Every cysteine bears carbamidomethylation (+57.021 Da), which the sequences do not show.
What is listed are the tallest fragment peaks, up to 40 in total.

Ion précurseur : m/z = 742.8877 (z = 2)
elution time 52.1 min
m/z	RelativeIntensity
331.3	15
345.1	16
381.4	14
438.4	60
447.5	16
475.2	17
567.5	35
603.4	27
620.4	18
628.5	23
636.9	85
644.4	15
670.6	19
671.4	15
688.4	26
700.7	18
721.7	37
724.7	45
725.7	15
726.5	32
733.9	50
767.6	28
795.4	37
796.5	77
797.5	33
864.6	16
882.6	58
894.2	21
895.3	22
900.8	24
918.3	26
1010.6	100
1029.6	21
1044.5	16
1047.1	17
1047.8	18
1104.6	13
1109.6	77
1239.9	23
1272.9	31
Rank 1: VLYVQDSLEGEAR(+6)
How sure: very strong
Runners-up: n/a
Calculated monoisotopic mass: 1483.7614 Da
Share of listed intensity explained: 53%
Bond coverage: 8 of 12
Source protein: Prolyl endopeptidase (Prep, Q9QUR6)
Taxon: Mus musculus
Precursor neutral mass: 1483.761 Da
Order not shown by the fragments: V1-L2, S7-L8, E11-R13
What each peak is:
ion	m/z
y3	381.4
y4	438.4
a4	447.5
b4	475.2
y5	567.5
b5	603.4
y11(2+)	636.9
prec-H2O(2+)	733.9
y7	767.6
y8-H2O	864.6
y8	882.6
y9	1010.6
b9-H2O	1029.6
b9	1047.8
b10	1104.6
y10	1109.6
y11	1272.9

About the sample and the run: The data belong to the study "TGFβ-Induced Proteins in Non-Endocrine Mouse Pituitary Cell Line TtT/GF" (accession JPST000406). organism=Mus musculus. The peptides come from proteins digested with trypsin. What were the spectra measured on? LTQ Orbitrap. Fragment masses are of low resolution, good to about 0.5 m/z.